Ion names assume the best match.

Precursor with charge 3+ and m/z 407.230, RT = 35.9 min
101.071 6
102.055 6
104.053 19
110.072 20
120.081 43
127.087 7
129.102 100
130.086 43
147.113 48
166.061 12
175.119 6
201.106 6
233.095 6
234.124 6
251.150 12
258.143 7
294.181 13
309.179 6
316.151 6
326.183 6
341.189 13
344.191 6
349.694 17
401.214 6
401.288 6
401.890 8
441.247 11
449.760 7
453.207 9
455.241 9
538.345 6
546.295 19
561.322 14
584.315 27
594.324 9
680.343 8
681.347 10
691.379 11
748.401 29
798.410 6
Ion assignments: 147.11 [y1], 294.18 [y2], 594.32 [y5], 691.38 [y6], 748.40 [y7], 546.30 [y11++], 344.19 [b4], 129.10 [y1-H2O], 130.09 [y1-NH3], 326.18 [b4-H2O], 455.24 [b10-NH3++], 120.08 [immonium F]
Candidate sequences:
  KGGTKGPSNVFK | secure, 99%
Chemical formula: C54H90N16O16
Calculated monoisotopic mass: 1218.6721 Da
Matched intensity: 55%
Cleavages seen: 7 of 11
Protein match: Exosome RNA helicase MTR4 (MTREX, P42285)
Residues: 365-376
Neutral mass: 1218.668 Da

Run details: Species of origin: Homo sapiens. Experimental condition: material: cell line; strain: PEO1. Cleavage enzyme: trypsin. Fragmentation mode: HCD.